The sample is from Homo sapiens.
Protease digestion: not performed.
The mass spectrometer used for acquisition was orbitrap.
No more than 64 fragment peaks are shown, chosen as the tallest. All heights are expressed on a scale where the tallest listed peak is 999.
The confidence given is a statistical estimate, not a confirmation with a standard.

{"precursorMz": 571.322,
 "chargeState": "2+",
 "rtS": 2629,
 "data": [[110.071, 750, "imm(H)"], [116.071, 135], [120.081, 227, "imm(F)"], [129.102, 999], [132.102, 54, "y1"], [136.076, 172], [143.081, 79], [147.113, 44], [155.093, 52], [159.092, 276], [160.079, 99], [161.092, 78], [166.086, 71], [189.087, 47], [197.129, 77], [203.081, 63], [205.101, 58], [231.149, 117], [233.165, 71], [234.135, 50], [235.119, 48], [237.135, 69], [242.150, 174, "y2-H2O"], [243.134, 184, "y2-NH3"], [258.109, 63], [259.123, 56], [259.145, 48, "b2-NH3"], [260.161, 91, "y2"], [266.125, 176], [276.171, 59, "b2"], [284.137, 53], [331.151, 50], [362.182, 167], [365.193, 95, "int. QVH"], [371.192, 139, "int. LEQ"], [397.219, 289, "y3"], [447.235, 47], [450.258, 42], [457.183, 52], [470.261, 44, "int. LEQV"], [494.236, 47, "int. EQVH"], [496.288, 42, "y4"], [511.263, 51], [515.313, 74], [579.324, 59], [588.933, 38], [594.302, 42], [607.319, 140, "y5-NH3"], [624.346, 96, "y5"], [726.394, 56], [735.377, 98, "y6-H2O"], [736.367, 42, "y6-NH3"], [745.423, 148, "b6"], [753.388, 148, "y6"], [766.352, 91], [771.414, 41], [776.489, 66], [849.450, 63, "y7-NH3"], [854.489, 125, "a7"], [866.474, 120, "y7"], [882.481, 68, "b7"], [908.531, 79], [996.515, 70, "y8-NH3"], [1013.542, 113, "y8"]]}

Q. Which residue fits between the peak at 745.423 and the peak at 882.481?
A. The difference is 137.058, which corresponds to histidine (H), residue mass 137.059.

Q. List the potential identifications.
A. KFLEQVHQL
Conf.: almost certain

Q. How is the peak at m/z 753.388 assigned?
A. Identity of m/z 753.388: y6 - the last 6 residues (EQVHQL), charge 1+.

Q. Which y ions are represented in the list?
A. y1, y2, y3, y4, y5, y6, y7 and y8.

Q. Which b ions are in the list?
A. b2, b6 and b7.

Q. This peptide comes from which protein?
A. Signal transducer and activator of transcription 1-alpha/beta (STAT1, P42224), residues 13 to 21.